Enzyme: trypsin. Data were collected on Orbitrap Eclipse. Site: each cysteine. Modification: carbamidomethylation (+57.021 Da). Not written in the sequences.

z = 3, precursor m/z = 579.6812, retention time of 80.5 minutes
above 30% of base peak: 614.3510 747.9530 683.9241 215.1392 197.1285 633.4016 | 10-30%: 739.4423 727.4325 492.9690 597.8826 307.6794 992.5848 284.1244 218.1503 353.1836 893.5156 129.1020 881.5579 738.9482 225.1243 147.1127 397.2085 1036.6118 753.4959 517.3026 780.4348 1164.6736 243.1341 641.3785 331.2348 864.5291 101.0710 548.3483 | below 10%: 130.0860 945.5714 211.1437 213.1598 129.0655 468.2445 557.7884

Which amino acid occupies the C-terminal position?
Lysine, symbol K.

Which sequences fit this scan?
1. EIQTAVRLVLPGELAK 0.99

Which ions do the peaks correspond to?
147.1127 is y1 | 218.1503 is y2 | 331.2348 is y3 | 517.3026 is y5 | 614.3510 is y6 | 307.6794 is y6 2+ | 727.4325 is y7 | 548.3483 is y10 2+ | 597.8826 is y11 2+ | 633.4016 is y12 2+ | 683.9241 is y13 2+ | 747.9530 is y14 2+ | 243.1341 is b2 | 129.1020 is y1-H2O | 130.0860 is y1-NH3 | 738.9482 is y14-H2O 2+ | 739.4423 is y14-NH3 2+ | 225.1243 is b2-H2O | 353.1836 is b3-H2O | 780.4348 is b7-H2O | 893.5156 is b8-H2O | 992.5848 is b9-H2O | 215.1392 is a2 | 211.1437 is internal-LP | 213.1598 is internal-LV | 284.1244 is internal-PGE | 397.2085 is internal-LPGE | 468.2445 is internal-PGELA | 101.0710 is Imm-Q